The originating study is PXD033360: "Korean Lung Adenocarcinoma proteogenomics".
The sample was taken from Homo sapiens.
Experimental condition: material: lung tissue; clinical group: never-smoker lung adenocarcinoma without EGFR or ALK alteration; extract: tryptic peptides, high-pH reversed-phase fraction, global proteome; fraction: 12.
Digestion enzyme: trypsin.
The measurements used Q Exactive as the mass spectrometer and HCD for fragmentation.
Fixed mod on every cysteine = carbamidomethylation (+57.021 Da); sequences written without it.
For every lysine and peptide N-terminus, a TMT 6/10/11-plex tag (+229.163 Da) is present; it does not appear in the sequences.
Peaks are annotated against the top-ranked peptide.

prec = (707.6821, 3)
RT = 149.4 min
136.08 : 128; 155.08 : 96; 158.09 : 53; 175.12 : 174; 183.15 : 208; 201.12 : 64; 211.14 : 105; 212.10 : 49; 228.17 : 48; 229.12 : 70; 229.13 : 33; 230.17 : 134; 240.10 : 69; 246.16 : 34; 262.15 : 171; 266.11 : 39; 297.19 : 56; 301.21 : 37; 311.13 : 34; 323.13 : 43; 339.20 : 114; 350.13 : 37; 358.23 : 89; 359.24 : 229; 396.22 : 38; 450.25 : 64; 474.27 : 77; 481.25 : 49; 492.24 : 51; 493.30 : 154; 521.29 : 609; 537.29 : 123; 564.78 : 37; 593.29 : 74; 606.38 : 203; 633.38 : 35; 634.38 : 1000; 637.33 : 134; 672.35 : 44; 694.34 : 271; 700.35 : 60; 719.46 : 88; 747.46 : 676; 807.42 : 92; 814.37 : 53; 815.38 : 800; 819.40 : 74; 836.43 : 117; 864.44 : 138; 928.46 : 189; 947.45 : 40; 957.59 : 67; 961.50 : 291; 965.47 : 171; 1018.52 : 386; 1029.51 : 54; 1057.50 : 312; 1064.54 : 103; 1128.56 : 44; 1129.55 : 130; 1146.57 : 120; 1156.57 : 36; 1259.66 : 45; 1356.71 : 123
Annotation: 175.12 -> y1 +R, 246.16 -> y2 +A, 359.24 -> y3 +L, 474.27 -> y4 +D, 637.33 -> y5 +Y, 836.43 -> y7 +QA, 965.47 -> y8 +E, 1064.54 -> y9 +V, 450.25 -> b2 +GY, 537.29 -> b3 +S, 700.35 -> b4 +Y, 815.38 -> b5 +D, 928.46 -> b6 +L, 1057.50 -> b7 +E, 1156.57 -> b8 +V, 158.09 -> y1-NH3, 229.13 -> y2-NH3, 819.40 -> y7-NH3, 947.45 -> y8-H2O, 672.35 -> a4, 1029.51 -> a7, 350.13 -> int(AYD), 136.08 -> imm(Y), 230.17 -> whole tag
Proposed peptide: GYSYDLEVEQAYDLAR
Probability correct: 0.99
Chemical formula: C92[13C]4H142N21[15N]O32 | Monoisotopic mass: 2120.0265 Da | Intensity explained: 35% | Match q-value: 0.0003 | Neutral mass: 2120.024 Da